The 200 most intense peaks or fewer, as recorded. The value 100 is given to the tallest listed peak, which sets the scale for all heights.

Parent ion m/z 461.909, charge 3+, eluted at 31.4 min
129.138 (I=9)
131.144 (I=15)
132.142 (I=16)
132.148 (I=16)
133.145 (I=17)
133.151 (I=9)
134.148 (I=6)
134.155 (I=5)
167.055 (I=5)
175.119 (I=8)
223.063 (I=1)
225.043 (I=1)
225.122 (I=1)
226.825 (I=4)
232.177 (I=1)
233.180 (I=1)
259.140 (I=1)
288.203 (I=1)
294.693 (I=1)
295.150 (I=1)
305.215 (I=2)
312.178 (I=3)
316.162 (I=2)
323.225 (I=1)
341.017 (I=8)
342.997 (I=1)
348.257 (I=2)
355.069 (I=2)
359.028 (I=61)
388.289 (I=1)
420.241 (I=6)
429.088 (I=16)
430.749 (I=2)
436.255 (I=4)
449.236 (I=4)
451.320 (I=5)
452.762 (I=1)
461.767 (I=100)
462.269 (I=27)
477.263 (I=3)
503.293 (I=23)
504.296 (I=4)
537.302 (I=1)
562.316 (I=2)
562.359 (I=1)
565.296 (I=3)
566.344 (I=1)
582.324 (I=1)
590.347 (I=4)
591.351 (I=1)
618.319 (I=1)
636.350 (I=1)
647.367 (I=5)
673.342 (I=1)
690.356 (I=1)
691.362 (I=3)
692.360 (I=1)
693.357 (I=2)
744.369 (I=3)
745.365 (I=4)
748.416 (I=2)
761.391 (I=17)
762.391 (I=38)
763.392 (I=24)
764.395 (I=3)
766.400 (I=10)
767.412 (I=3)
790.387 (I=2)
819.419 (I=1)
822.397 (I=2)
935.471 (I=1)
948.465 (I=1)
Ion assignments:
- reporter, 129.14
- reporter, 131.14
- reporter, 132.14
- reporter, 132.15
- reporter, 133.15
- reporter, 133.15
- reporter, 134.15
- reporter, 134.16
- y1, 175.12
- y3++, 225.12
- y2-NH3, 295.15
- tag ion, 305.22
- y2, 312.18
- b1, 436.26
- y3, 449.24
- a2, 537.30
- y4, 562.32
- b2, 565.30
- y5, 691.36
- prec++, 692.36
- b3, 693.36
- y6, 819.42
- b4, 822.40
- y7, 948.47
Assignment: (+304.21)-MEQELHHR (0.90)
PTMs: a TMTpro tag on the N-terminus
Calculated monoisotopic mass: 1382.7050 Da
Share of listed intensity explained: 25%
Bonds covered: 7 of 7
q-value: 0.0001
Order not shown by the fragments: none

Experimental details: The sample was digested using trypsin. Acquired on Orbitrap Fusion Lumos.